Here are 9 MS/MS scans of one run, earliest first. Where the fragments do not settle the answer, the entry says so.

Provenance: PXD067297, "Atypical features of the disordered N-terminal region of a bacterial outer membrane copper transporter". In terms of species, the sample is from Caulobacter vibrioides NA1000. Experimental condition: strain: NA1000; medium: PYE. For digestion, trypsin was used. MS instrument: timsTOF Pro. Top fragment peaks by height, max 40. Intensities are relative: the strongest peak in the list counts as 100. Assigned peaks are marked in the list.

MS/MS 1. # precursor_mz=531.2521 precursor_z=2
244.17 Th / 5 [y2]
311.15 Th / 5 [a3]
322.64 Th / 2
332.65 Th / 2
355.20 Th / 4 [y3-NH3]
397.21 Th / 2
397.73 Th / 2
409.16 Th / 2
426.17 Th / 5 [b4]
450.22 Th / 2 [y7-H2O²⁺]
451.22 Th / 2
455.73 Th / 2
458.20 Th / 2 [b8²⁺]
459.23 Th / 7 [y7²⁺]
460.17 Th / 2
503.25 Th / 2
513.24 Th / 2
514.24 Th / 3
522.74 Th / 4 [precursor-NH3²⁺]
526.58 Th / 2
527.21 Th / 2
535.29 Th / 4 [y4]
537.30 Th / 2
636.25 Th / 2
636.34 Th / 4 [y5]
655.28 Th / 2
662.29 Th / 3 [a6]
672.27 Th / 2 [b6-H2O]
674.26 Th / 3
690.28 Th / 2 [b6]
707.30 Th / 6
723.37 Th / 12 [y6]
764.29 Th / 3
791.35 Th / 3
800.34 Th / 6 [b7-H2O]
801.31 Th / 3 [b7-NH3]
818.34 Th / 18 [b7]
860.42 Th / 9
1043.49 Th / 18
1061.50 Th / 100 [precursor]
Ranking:
#1 SGH(+57.02)STYQPK (50%)
#2 (+57.02)-SGHSTYQPK (35%)

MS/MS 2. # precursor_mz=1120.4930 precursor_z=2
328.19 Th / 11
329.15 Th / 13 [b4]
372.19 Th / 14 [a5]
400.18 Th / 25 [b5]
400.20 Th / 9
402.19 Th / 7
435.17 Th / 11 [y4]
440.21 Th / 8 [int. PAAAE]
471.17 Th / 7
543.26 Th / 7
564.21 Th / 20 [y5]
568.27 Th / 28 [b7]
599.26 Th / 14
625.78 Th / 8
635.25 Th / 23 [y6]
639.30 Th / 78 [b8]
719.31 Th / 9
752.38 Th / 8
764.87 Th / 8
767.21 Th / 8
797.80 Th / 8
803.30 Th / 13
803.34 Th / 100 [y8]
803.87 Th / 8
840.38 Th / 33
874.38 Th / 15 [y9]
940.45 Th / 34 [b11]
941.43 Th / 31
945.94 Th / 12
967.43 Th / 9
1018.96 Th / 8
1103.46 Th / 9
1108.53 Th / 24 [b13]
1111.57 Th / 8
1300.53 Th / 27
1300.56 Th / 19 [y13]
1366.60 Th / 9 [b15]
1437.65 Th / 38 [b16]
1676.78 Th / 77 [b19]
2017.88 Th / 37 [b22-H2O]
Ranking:
#1 AGEAAPAAAETPAEEAPAAETEEG (90%)
Molecular formula: C92H142N24O41; Calculated monoisotopic mass: 2238.9764 Da; Precursor error: -2.2 ppm; Backbone bonds with an ion: 11 of 23; Residues the ladder does not order: A1-A4, P6-A7, A9-T11, P12-A13, P17-A18, T21-G24

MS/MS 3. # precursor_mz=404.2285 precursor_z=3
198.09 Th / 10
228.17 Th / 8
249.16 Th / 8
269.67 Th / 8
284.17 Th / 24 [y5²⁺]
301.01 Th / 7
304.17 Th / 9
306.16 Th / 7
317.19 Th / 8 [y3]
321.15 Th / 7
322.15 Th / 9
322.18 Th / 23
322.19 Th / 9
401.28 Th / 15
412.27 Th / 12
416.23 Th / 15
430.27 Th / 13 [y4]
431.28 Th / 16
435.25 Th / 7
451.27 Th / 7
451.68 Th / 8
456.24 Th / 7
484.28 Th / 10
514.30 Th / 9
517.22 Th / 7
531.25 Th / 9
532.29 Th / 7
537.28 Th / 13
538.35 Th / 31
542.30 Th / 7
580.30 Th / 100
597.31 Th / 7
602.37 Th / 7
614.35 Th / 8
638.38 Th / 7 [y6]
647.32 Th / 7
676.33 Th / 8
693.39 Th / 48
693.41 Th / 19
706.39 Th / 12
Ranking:
#1 MIGGTLAHIAAR (75%)

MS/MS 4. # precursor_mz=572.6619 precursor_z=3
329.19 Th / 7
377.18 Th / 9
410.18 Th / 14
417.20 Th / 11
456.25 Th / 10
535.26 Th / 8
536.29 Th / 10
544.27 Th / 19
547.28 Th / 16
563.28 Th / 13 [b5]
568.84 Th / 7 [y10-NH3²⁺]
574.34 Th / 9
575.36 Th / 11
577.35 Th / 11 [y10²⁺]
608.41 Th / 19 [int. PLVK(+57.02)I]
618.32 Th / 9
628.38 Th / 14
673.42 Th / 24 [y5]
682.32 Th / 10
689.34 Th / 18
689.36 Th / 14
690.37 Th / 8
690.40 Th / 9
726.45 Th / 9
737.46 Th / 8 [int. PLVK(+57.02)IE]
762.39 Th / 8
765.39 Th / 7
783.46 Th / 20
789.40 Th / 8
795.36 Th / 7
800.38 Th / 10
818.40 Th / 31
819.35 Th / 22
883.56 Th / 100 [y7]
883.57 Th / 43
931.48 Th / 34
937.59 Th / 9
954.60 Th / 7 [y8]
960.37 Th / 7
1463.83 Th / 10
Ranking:
#1 YAQTVQAAPLVK(+57.02)IEK (35%)

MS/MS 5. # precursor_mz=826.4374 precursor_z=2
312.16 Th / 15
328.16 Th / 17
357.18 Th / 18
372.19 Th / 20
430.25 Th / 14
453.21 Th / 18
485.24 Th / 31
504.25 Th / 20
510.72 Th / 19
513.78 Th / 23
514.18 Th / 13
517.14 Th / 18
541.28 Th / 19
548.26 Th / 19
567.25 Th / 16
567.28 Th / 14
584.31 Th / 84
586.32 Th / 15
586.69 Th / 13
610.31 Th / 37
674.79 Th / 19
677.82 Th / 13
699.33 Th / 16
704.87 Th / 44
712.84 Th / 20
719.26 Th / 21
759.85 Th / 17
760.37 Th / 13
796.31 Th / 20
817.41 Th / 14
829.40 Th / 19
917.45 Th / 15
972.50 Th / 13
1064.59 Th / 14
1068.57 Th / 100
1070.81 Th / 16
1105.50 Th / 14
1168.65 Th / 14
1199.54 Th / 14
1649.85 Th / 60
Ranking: no reliable match

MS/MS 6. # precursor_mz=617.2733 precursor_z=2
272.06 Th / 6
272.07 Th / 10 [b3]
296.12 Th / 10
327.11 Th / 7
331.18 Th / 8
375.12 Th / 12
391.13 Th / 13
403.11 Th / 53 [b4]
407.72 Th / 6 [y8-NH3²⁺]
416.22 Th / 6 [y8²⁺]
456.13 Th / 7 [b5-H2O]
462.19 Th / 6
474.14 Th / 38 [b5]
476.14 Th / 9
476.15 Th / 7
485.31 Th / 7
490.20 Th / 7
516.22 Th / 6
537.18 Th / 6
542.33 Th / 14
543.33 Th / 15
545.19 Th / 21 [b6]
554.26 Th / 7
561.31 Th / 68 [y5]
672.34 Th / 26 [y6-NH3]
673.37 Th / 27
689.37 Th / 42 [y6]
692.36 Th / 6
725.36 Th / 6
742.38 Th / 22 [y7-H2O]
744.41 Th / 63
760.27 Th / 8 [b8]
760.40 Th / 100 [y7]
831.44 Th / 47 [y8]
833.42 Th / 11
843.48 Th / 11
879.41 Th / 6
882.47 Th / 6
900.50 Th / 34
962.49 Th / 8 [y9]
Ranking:
#1 C(+39.99)GAMAAQSPVMK (70%)

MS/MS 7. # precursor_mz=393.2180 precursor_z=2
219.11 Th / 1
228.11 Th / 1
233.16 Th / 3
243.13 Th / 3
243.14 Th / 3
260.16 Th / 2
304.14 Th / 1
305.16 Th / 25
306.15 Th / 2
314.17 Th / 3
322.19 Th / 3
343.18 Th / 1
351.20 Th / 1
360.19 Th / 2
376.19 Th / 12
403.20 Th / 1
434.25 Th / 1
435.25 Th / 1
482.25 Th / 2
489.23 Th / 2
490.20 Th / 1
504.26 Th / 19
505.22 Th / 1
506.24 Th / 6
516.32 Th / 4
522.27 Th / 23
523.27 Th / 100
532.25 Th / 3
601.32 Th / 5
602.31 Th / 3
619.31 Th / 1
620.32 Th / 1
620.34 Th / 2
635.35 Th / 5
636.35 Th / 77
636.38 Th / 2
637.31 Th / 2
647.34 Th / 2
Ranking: no peptide assigned

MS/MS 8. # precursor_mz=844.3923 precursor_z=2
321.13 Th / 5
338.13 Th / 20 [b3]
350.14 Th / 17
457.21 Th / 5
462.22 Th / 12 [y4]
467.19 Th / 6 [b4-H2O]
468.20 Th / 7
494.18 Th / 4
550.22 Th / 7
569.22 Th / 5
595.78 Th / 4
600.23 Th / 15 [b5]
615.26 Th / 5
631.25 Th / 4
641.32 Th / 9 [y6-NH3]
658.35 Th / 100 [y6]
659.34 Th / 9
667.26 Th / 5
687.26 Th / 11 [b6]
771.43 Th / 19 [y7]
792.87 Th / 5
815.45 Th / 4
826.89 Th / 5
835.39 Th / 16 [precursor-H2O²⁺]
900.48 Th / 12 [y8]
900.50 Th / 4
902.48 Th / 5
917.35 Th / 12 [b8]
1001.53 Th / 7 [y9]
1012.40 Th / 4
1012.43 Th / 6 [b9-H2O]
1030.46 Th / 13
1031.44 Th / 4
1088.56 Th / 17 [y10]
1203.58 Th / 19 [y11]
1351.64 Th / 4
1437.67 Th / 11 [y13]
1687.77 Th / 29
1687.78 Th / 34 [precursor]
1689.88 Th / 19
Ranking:
#1 SYSFDSTELPVNSNK (99%)
Molecular formula: C73H110N18O28; Calculated monoisotopic mass: 1686.7737 Da; Precursor error: -2.2 ppm; Backbone bonds with an ion: 9 of 14; Residues the ladder does not order: S1-Y2, P10-V11, N12-K15

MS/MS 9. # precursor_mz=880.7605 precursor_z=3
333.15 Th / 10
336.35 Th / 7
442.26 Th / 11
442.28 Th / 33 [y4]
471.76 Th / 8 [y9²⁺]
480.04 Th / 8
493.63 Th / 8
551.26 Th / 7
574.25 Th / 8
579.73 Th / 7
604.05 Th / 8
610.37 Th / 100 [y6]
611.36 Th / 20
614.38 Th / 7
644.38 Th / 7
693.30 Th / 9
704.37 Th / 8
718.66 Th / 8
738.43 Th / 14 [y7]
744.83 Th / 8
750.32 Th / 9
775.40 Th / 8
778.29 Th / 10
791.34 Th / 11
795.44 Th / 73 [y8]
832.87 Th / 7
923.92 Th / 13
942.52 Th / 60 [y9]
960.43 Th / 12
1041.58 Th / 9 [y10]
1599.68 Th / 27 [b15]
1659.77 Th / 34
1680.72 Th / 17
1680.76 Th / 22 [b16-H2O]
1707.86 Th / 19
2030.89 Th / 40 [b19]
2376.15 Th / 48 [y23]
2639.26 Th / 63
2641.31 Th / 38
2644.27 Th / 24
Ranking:
#1 YTAGGEQENQGVELTVFGQPAPGLR and a sodium ion in place of a proton (+21.982 Da), position not fixed by the fragments (40%)